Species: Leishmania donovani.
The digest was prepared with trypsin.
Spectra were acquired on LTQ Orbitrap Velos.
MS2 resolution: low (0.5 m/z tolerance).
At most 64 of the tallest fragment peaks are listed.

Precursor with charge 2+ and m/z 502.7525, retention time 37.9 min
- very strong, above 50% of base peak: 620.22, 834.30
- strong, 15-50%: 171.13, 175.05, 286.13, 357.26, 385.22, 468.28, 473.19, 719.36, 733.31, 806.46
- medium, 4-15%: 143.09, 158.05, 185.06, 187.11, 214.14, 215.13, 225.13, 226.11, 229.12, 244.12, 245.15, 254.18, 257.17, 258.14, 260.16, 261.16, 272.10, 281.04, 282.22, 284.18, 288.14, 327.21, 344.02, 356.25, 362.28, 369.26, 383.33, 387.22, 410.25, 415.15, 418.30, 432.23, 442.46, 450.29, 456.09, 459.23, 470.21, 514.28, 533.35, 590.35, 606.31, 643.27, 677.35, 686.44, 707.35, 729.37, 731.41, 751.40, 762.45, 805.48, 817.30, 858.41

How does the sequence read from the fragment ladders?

The 2+ precursor ion, m/z 502.7525, has neutral mass 1003.490 Da.

The y series goes from the C-terminus, and its starting value is water plus a proton (19.018):
y2 261.16: +242.14 = a gap that fits E + L/I, or K/Q + N (order open)
y3 362.28: +101.12 = T
y5 620.22: +257.94 = possibly E + E
y6 719.36: +99.14 = V
y7 834.30: +114.94 = D
Between the last y ion and the whole peptide (MH+): 170.20 = a gap that fits A + V, or G + L/I (order open)

b ions: N-terminus first, starting mass one proton (1.007):
b2 171.13: +170.12 = a gap that fits A + V, or G + L/I (order open)
b3 286.13: +115.00 = D
b4 385.22: +99.09 = V
b5 514.28: +129.06 = E
b6 643.27: +128.99 = E
b8 858.41: +215.14 = a gap that fits K/Q + S, or N + T (order open)
Interval from the last b ion to the full peptide (MH+ less H2O): 128.08 = K/Q

b 858.41 plus y 261.16 differs from the neutral mass plus two protons by 114.06 = N

Putting the steps together: (170.12 Da)DVEETN(K/Q). This is not a full sequence.

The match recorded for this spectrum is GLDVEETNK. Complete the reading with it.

170.12 = GL (calculated 170.106)
Peptide mass: 1003.482 Da (calculated).

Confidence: very strong
Labelled peaks: 261.16 y2+, 362.28 y3+, 620.22 y5+, 719.36 y6+, 834.30 y7+, 171.13 b2+, 286.13 b3+, 385.22 b4+, 514.28 b5+, 643.27 b6+, 858.41 b8+, 244.12 y2-NH3+, 473.19 y4-H2O+, 817.30 y7-NH3+, 143.09 a2+, 258.14 a3+, 357.26 a4+